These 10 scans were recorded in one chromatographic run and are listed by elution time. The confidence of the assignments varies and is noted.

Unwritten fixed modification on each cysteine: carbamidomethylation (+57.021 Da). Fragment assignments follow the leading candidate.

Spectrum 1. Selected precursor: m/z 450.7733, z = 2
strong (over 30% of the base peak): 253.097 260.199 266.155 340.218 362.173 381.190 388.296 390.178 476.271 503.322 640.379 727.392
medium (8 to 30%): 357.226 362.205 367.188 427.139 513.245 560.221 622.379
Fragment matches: 260.199 y2 +IK; 388.296 y3 +K; 503.322 y4 +D; 640.379 y5 +H; 513.245 b4; 622.379 y5-H2O; 381.190 int(HDK)
Peptide: FLHDKIK 0.85

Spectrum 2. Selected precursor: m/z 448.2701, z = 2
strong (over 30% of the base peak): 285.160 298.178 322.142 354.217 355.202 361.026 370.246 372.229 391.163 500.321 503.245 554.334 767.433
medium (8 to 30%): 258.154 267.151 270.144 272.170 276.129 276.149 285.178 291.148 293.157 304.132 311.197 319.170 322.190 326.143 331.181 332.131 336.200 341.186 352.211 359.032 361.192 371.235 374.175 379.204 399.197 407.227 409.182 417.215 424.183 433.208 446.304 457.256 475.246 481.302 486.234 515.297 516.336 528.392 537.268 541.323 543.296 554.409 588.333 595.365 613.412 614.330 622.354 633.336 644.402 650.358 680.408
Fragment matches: 446.304 y4; 680.408 y6 +YA; 767.433 y7 +S; 379.204 b3 +KSY; 537.268 b5 +AS; 650.358 b6 +I; 500.321 y5-NH3; 361.192 b3-H2O; 433.208 b4-NH3; 633.336 b6-NH3
Peptide: KSYASIVK 0.80

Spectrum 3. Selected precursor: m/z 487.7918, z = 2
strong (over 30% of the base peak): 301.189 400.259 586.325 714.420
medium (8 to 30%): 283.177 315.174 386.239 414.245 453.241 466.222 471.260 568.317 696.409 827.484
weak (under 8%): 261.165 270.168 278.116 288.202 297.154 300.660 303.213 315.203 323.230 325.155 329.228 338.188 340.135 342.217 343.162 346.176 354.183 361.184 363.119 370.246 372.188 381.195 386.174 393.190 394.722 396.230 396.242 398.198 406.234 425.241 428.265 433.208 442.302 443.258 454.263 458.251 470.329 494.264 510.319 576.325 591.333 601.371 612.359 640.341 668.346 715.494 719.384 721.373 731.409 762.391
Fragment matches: 301.189 y3 +GPK; 400.259 y4 +V; 586.325 y6 +GE; 714.420 y7 +K; 261.165 b2 +FL; 731.409 b7; 283.177 y3-H2O; 568.317 y6-H2O; 696.409 y7-H2O; 428.265 b4-H2O; 343.162 int(GEVG)
Peptide: FLKGEVGPK 0.90

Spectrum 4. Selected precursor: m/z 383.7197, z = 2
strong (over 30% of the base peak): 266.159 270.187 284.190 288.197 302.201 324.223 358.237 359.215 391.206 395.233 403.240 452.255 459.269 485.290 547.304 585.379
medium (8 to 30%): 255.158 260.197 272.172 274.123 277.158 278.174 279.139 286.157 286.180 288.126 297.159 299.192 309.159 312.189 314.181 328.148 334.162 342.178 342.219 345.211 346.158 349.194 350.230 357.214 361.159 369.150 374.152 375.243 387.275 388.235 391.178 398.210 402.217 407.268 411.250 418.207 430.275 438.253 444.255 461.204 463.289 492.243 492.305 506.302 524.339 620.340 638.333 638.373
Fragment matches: none made
Peptide: not identified

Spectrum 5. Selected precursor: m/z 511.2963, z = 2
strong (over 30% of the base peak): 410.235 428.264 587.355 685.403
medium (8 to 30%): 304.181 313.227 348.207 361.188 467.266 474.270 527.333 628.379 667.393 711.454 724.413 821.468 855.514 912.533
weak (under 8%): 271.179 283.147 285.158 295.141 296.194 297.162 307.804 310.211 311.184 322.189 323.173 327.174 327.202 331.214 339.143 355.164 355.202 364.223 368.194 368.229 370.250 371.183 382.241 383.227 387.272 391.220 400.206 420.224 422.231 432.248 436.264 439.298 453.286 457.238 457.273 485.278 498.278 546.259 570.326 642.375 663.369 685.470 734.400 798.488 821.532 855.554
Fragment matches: 361.188 y3 +EGR; 474.270 y4 +L; 587.355 y5 +L; 724.413 y6 +H; 821.468 y7 +P; 570.326 y5-NH3
Peptide: SIPHLLEGR 0.85

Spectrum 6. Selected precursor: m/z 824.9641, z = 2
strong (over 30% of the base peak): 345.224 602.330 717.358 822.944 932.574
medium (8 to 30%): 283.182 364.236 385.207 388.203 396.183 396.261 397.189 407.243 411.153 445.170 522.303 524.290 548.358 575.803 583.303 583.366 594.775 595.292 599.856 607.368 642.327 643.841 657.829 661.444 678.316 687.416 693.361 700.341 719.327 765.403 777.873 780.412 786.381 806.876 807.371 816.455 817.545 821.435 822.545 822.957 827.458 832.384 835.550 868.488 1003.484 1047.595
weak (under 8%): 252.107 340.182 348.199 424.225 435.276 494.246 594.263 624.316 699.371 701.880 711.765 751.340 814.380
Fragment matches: none made
Peptide: unidentified

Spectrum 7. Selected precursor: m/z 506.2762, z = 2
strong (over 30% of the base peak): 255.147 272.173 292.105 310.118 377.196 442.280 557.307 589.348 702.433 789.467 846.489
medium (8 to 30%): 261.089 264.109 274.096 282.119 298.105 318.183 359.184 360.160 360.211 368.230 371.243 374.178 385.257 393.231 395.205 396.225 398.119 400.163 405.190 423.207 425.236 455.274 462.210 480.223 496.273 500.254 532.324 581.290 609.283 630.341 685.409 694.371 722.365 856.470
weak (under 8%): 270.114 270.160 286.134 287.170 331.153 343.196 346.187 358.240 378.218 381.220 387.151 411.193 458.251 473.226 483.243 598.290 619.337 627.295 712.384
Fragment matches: none made
Peptide: unassigned

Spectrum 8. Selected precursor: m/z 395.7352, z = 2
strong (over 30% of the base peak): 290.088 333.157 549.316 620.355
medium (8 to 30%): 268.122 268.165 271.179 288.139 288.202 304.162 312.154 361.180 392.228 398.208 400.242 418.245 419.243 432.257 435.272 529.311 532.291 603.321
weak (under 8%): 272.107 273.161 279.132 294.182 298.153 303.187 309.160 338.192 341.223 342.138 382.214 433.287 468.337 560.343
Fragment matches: 288.202 y2 +LR; 435.272 y3 +F; 549.316 y4 +N; 620.355 y5 +A; 271.179 y2-NH3; 418.245 y3-NH3; 532.291 y4-NH3; 603.321 y5-NH3; 333.157 int(ANF)
Peptide: GLANFLR 0.45; or GIANFLR 0.45
I/L variants: identical fragment masses.

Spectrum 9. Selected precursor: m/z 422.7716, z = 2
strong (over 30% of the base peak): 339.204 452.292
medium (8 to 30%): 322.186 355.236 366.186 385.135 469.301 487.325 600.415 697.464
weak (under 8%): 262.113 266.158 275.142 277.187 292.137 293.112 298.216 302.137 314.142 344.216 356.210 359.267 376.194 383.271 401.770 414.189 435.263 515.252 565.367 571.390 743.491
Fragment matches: 359.267 y3 +LVK; 487.325 y4 +Q; 600.415 y5 +L; 697.464 y6 +P
Peptide: FPLQLVK 0.85

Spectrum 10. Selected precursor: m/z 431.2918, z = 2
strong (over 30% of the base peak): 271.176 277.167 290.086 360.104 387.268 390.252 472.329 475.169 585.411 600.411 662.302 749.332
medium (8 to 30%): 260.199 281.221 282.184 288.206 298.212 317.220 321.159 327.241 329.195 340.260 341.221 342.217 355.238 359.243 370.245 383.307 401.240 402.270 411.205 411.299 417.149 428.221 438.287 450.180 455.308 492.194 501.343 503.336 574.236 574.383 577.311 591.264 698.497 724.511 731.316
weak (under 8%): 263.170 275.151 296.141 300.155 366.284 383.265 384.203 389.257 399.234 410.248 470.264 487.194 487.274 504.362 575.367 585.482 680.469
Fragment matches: none made
Peptide: no confident match

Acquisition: The sample was taken from Hordeum vulgare. Recorded for this sample: strain: Morex. Proteolytic enzyme: trypsin. Analysis was carried out on maXis.